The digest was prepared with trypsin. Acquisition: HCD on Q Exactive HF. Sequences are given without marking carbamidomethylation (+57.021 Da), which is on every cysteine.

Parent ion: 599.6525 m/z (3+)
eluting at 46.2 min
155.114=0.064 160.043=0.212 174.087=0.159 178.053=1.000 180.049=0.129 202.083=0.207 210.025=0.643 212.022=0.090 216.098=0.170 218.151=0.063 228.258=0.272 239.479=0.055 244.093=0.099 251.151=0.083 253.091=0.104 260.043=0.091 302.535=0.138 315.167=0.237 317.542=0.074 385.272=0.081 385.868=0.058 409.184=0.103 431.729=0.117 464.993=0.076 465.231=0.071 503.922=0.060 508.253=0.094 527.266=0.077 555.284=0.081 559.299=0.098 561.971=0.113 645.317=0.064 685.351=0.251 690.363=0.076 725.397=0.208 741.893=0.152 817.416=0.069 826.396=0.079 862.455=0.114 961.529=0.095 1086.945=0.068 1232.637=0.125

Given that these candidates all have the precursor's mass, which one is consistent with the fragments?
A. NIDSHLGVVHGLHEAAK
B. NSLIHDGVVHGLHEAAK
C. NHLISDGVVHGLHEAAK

B (NSLIHDGVVHGLHEAAK). How many b and y ions does each candidate match? 8 for A, 13 for B and 9 for C.

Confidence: 0.99
Identified fragments:
a2 174.087
b2 202.083
y2 218.151
b3 315.167
int HDGV 409.184
y8++ 431.729
y5 555.284
y11++ 559.299
y13++ 685.351
b13++ 690.363
y7 725.397
y14++ 741.893
b16-NH3++ 817.416
y8 862.455
y9 961.529
y12 1232.637